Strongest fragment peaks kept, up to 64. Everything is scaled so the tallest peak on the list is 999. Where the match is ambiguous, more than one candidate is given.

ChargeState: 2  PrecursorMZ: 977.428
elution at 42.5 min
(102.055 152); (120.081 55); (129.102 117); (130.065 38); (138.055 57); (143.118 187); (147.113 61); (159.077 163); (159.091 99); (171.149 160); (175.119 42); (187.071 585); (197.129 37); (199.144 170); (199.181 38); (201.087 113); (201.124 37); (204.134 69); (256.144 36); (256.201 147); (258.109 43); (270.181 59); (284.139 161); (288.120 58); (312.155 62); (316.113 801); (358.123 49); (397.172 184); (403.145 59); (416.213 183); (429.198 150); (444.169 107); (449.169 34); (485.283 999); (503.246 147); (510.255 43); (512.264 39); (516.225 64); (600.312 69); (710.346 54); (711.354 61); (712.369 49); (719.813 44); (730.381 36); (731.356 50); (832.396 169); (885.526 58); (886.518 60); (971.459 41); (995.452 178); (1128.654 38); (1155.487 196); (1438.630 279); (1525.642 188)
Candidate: DAEISPWC[+57.0215]YTMDPNVR (confidence 0.99)
Modified residues: carbamidomethylation on C8 | Elemental formula: C84H124N22O28S2 | Matched intensity: 66% | Protein: Apolipoprotein(a) (LPA, P08519) | Position in protein: 1221-1236 | Precursor neutral mass: 1952.841 Da | Termini: one end was not made by the enzyme | Residues the ladder does not order: D1-A2, P6-W7, P13-V15
Fragment ions: 485.28 y4, 316.11 b3, 187.07 b2, 1438.63 y11, 1155.49 y9, 1525.64 y12, 995.45 y8, 832.40 y7, 159.08 a2, 284.14 internal PW, 102.06 imm(E), 429.20 b4, 201.09 internal AE, 444.17 internal PWC[+57.0215], 159.09 imm(W), 600.31 y5, 516.23 b5, 288.12 a3, 731.36 y6, 719.81 y11²⁺, 175.12 y1, 201.12 internal IS, 256.14 internal PW-CO

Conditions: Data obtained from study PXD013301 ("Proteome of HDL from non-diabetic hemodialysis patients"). Sample organism: Homo sapiens. Experimental condition: material: HDL from plasma; clinical group: hemodialysis, non-diabetic. The protease used was trypsin. Run on Q Exactive.